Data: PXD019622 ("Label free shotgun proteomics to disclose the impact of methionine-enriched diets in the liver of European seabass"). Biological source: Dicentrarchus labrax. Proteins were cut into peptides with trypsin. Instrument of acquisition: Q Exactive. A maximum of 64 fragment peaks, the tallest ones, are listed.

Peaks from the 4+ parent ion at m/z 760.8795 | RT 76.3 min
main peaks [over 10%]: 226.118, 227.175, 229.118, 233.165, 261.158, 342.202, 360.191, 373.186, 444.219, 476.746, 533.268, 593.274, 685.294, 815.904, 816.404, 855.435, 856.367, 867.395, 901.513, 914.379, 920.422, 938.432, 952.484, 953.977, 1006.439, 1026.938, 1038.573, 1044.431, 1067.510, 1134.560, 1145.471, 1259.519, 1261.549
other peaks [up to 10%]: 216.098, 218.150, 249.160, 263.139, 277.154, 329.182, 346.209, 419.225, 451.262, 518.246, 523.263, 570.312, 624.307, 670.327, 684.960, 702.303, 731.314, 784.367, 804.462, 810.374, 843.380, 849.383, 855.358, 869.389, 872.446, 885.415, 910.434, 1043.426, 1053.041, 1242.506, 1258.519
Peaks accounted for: 218.15 (y2) | 226.12 (internal GAP) | 329.18 (y3-NH3) | 346.21 (y3) | 360.19 (internal PVY) | 451.26 (y8 2+) | 518.25 (b11 2+) | 523.26 (b5) | 624.31 (b6) | 804.46 (y7) | 810.37 (b8) | 815.90 (y13 2+) | 816.40 (y13 2+ isotope) | 849.38 (b9-H2O) | 867.40 (b9) | 872.45 (y14 2+) | 901.51 (y8) | 910.43 (a10) | 920.42 (b10-H2O) | 938.43 (b10) | 953.98 (y15 2+) | 1038.57 (y9) | 1134.56 (b12)
Putative IDs:
* TANVHTDAGAPVYLYEYHHPPTFIQAK (confidence 99%)
Mods: none
Precursor error: +0.3 ppm
Protein match: Carboxylesterase 2b (ces2b, A0A8P4GEB0)
Location: 419-445
Protein's organism: Dicentrarchus labrax
Neutral mass: 3039.489 Da
Another precursor seems to contribute: IIPQFMC[Carbamidomethyl]QGGDFTNHNGTGGK, charge 3, m/z 760.35; its peaks: 227.18 (b2) | 261.16 (y3) | 419.23 (y5) | 533.27 (y6) | 670.33 (y7) | 784.37 (y8) | 885.42 (y9) | 1261.55 (y13)